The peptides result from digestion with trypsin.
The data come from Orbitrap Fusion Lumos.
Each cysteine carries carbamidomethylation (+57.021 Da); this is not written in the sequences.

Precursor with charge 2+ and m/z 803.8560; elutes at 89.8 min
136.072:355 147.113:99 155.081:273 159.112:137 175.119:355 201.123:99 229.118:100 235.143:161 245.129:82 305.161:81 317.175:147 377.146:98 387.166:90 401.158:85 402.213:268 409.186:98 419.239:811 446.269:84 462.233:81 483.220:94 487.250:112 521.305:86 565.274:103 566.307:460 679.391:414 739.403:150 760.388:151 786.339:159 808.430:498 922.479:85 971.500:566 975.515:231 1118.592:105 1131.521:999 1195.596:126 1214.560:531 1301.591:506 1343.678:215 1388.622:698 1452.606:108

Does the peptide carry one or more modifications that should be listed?
Yes, the peptide carries oxidation on M5.

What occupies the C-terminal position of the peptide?
Residue: arginine (R).

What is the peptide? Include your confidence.
GPSSM[Oxidation]CYELFPFR (confidence 99%)

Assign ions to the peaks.
155.081 is b2 | 175.119 is y1 | 245.129 is internal FP | 305.161 is y2-NH3 | 402.213 is y3-NH3 | 419.239 is y3 | 566.307 is y4 | 679.391 is y5 | 808.430 is y6 | 971.500 is y7 | 1131.521 is y8 | 1214.560 is y9-CH4SO | 1301.591 is y10-CH4SO | 1388.622 is y11-CH4SO

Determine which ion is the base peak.
mz=1131.521; ion=y8; description=the last 8 residues (CYELFPFR), charge 1+

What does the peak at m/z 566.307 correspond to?
The ion observed at m/z 566.307 is y4. It represents the last 4 residues (FPFR), charge 1+.